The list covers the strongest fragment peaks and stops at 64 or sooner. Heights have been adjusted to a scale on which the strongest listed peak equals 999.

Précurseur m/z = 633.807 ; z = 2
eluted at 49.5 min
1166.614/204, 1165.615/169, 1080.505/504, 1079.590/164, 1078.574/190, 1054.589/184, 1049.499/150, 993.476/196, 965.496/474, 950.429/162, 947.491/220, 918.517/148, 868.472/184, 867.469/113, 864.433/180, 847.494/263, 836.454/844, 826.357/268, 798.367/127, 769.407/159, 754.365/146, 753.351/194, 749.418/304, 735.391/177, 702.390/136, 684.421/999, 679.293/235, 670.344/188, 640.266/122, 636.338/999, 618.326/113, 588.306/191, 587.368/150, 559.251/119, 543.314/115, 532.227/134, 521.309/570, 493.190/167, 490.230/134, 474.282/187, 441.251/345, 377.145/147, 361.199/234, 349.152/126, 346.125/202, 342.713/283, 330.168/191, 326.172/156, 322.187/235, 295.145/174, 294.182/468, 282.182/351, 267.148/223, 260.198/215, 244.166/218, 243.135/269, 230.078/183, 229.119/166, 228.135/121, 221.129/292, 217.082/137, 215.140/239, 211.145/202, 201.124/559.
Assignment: K[Carboxymethyl]SEEFFFFK [moderate]
Observed mass: 1265.599 Da
What each peak is:
294.182	y2
441.251	y3
735.391	y5
864.433	y6
993.476	y7
1080.505	y8
532.227	b4
679.293	b5
826.357	b6
798.367	a6

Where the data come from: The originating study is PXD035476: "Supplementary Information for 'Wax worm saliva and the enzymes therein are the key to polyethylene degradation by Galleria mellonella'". Source species: Galleria mellonella. The study asks whether wax worm (Galleria mellonella larva) saliva and its enzymes oxidize and depolymerize polyethylene. Saliva proteins were profiled by shotgun proteomics, and fractions from size exclusion and ion exchange chromatography were analysed to narrow down candidate oxidases. Proteolytic enzyme: trypsin. Tandem mass spectra were obtained on Q Exactive HF.